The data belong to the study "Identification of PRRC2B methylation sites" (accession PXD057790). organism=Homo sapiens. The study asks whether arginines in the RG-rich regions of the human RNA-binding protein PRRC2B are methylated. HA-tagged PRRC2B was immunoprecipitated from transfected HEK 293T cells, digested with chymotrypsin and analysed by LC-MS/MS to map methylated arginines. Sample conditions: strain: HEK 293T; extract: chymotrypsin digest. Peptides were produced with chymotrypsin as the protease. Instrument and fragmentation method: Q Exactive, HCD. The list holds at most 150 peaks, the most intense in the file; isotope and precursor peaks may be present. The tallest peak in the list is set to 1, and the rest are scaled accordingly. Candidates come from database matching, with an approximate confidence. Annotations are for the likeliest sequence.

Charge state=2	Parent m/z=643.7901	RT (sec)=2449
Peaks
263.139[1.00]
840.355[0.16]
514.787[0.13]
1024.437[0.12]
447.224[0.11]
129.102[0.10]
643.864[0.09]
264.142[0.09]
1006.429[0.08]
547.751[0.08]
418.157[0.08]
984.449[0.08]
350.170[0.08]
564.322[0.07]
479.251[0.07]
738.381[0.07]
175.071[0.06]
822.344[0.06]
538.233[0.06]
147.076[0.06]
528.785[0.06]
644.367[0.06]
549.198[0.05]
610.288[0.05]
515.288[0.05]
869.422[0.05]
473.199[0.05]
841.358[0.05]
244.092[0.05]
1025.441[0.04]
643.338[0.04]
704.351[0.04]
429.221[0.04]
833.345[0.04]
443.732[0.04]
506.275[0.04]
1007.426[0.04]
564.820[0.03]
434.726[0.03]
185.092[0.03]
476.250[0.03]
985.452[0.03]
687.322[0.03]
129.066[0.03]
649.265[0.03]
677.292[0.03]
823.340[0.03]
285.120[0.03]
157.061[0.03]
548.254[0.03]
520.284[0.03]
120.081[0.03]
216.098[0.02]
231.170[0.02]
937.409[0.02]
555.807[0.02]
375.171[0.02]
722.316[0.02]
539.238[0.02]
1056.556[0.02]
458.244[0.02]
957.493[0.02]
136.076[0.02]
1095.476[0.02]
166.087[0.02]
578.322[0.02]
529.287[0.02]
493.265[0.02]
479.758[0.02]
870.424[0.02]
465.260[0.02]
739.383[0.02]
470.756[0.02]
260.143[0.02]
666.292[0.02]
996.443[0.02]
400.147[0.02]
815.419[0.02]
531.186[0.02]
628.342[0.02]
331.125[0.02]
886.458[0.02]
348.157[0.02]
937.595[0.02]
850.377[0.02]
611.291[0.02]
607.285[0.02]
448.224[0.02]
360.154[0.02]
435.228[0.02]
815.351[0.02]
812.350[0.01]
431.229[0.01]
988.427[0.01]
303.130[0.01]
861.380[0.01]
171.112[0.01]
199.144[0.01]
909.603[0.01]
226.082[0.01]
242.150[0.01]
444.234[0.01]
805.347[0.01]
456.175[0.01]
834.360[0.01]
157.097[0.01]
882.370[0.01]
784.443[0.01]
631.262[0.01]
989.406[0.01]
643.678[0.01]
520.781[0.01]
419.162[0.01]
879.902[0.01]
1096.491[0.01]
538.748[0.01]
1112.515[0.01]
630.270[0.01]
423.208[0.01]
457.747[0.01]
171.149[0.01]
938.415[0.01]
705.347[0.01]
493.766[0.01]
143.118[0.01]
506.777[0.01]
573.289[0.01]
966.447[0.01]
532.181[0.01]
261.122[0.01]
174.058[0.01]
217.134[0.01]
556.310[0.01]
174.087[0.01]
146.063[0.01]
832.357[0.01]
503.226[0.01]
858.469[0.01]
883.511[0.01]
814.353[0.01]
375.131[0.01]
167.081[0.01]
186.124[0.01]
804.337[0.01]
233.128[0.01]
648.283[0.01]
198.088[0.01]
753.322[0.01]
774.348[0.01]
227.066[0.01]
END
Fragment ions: 166.087 y1 +F; 263.139 y2 +P; 350.170 y3 +S; 447.224 y4 +P; 610.288 y5 +Y; 738.381 y6 +K; 869.422 y7 +M; 984.449 y8 +D; 1112.515 y9 +Q; 175.071 b2 +SS; 303.130 b3 +Q; 418.157 b4 +D; 549.198 b5 +M; 677.292 b6 +K; 840.355 b7 +Y; 937.409 b8 +P; 1024.437 b9 +S; 966.447 y8-H2O; 1095.476 y9-NH3; 547.751 y9-H2O²⁺; 157.061 b2-H2O; 285.120 b3-H2O; 400.147 b4-H2O; 531.186 b5-H2O; 822.344 b7-H2O; 1006.429 b9-H2O; 147.076 a2; 996.443 a9; 157.097 PS-CO internal; 167.081 PS-H2O internal; 185.092 PS internal; 198.088 SQ-H2O internal; 216.098 SQ internal; 233.128 YP-CO internal; 244.092 QD internal; 260.143 MK internal; 261.122 YP internal; 331.125 SQD internal; 348.157 YPS internal; 375.131 QDM internal; 375.171 DMK internal; 423.208 MKY internal; 476.250 KYPS internal; 503.226 QDMK internal; 538.233 DMKY internal; 120.081 imm F; 136.076 imm Y; 264.142 y2+i; 419.162 b4+i; 448.224 y4+i; 539.238 DMKY internal+i; 548.254 y9-H2O²⁺+i; 611.291 y5+i; 739.383 y6+i; 823.340 b7-H2O+i; 841.358 b7+i; 870.424 y7+i; 938.415 b8+i; 985.452 y8+i; 1007.426 b9-H2O+i; 1025.441 b9+i
Call: SSQDMKYPSPF (0.99)
Modifications: none
Molecular formula: C57H83N13O19S
Explained intensity: 61%
Bond coverage: 9 of 10
Protein's organism: Homo sapiens
Precursor neutral mass: 1285.566 Da